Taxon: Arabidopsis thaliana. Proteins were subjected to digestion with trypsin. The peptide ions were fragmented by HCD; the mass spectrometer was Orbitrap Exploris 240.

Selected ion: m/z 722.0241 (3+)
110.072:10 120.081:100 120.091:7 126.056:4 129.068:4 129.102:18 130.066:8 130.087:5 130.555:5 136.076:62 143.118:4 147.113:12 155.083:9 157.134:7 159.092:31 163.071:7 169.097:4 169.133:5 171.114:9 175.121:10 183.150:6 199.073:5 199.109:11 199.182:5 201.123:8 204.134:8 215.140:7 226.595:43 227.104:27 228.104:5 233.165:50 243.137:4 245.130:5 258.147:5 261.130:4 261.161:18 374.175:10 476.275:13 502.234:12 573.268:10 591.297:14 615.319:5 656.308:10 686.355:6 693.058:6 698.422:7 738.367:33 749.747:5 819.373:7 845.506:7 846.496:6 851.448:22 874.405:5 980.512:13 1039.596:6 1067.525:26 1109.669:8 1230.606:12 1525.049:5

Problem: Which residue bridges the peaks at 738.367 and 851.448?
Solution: The step is 113.081; leucine or isoleucine (L/I) has residue mass 113.084 and matches it.

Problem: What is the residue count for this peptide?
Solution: A total of 18 residues.

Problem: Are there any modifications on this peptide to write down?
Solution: Negative.

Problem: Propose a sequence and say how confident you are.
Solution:
- IFPEFQATYSELFDSLEK (near certain, 99%)

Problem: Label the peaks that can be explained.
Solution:
m/z 120.081: immonium F
m/z 129.102: y1-H2O
m/z 130.066: y2-NH3 2+
m/z 130.087: y1-NH3
m/z 136.076: immonium Y
m/z 147.113: y1
m/z 199.109: internal PE-CO
m/z 201.123: internal SL
m/z 215.140: internal EL-CO
m/z 227.104: internal PE
m/z 233.165: a2
m/z 243.137: internal EL
m/z 245.130: internal FP
m/z 258.147: y2-H2O
m/z 261.161: b2
m/z 374.175: internal FPE
m/z 476.275: y4
m/z 502.234: internal PEFQ
m/z 573.268: internal PEFQA
m/z 591.297: y5
m/z 738.367: y6
m/z 851.448: y7
m/z 980.512: y8
m/z 1067.525: y9
m/z 1230.606: y10

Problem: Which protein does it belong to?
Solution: Allene oxide synthase, chloroplastic (CYP74A, Q96242), residues 182 to 199; the same sequence is also encoded elsewhere (other genes: 3).

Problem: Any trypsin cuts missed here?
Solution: None.